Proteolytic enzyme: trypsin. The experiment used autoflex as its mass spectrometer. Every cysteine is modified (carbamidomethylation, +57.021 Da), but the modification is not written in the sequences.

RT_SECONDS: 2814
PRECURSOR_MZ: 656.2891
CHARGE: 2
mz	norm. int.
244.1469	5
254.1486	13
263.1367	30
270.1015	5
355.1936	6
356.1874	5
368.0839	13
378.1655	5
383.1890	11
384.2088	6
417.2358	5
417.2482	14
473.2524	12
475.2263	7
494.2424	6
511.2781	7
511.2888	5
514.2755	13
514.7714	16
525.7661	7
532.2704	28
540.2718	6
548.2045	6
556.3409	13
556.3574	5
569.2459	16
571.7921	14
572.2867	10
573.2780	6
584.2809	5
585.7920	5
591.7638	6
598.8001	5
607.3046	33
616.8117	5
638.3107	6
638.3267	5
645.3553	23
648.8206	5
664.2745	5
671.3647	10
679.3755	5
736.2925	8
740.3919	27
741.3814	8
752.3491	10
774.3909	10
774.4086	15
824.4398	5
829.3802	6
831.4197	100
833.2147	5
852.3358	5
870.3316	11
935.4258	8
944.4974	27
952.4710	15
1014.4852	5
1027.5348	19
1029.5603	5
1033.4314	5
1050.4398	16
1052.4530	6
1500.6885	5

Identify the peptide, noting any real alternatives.
ADT[Phospho]LGELDLER (99%)

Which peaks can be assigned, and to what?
{"368.08": "b3", "383.19": "b4-H3PO4", "417.25": "y3", "514.28": "y9-H3PO4 2+", "532.27": "y4", "569.25": "b6-H3PO4", "571.79": "y10-H3PO4 2+", "607.30": "precursor-H3PO4 2+", "645.36": "y5", "774.39": "y6", "831.42": "y7", "944.50": "y8", "1027.53": "y9-H3PO4"}

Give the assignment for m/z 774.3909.
m/z 774.3909 is due to y6, that is, the last 6 residues (ELDLER), charge 1+.